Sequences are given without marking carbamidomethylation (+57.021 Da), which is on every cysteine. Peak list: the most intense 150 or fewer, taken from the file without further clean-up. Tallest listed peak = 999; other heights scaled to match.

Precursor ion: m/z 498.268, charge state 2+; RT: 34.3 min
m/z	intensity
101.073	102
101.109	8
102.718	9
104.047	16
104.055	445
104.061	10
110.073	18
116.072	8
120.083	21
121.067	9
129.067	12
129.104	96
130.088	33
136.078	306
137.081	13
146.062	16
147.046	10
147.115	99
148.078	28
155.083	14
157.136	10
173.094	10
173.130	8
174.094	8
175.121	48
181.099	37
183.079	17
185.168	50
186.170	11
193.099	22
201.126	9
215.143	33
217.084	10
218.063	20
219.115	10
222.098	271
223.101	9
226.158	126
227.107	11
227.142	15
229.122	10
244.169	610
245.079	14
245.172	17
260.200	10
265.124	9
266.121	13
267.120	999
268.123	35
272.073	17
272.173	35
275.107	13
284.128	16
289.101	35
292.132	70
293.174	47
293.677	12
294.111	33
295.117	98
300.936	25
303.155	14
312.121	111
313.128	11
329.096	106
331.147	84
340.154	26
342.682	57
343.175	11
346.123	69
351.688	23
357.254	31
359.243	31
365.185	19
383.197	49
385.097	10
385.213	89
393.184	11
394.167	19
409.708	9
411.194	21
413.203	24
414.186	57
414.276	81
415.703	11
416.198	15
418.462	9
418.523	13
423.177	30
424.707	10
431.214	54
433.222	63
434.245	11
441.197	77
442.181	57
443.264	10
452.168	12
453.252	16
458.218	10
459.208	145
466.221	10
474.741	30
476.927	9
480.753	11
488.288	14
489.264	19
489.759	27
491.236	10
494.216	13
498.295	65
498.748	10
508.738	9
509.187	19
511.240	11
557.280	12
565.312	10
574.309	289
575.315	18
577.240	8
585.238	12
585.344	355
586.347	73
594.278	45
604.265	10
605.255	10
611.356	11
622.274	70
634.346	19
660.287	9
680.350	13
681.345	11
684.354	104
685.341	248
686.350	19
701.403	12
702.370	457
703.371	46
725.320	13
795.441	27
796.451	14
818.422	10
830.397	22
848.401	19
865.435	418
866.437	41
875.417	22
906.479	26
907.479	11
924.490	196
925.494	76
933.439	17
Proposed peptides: {"AQ[Ammonia-loss]EVPEAIR": 0.40, "something unlisted": 0.60}
Observed mass: 994.521 Da
Matched peaks:
| m/z | ion |
|---|---|
| 585.34 | y5 |
| 924.49 | y8 |
| 312.12 | b3 |
| 925.49 | y8 M+1 |
| 586.35 | y5 M+1 |
| 383.20 | a4 |
| 175.12 | y1 |
| 293.17 | y5 2+ |
| 294.11 | b3-H2O |
| 359.24 | y3 |
| 795.44 | y7-H2O |
| 489.76 | precursor-NH3 2+ |
| 906.48 | y8-H2O |
| 411.19 | b4 |
| 394.17 | b4-NH3 |
| 489.26 | precursor-H2O 2+ |
| 183.08 | b2 |
| 284.13 | a3 |
| 155.08 | a2 |
| 796.45 | y7-H2O M+1 |
| 488.29 | y4 |
| 293.68 | y5 2+ M+1 |
| 313.13 | b3 M+1 |
| 907.48 | y8-H2O M+1 |
| 393.18 | b4-H2O |

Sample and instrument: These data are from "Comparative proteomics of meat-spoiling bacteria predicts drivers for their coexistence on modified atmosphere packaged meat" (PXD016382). Experimental condition: material: bacterial cells; medium: meat simulation medium; time: exponential growth phase. Enzyme used for proteolysis: trypsin. Instrument: Q Exactive HF-X (fragmentation by HCD).